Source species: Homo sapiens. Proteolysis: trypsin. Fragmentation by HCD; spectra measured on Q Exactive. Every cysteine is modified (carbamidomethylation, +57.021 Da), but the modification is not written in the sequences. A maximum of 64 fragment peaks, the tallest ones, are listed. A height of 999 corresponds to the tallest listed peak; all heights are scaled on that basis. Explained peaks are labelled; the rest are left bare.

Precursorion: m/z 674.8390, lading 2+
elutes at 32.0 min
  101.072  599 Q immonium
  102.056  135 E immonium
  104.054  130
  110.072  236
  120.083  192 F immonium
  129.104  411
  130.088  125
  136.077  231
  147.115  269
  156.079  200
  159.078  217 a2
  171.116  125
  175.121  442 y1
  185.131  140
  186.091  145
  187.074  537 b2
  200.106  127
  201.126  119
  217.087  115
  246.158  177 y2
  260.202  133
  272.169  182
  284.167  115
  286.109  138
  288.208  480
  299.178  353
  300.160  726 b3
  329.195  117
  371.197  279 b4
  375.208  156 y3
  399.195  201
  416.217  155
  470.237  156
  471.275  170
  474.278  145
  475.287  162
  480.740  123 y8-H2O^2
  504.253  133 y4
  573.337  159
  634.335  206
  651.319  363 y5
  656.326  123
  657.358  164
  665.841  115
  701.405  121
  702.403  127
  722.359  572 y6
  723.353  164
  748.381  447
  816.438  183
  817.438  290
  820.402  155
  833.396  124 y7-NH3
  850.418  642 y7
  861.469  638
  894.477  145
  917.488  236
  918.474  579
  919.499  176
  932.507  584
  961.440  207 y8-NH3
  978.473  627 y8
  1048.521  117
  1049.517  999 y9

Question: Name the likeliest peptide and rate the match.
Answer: DALAQQAFEEAR
P(correct): 0.99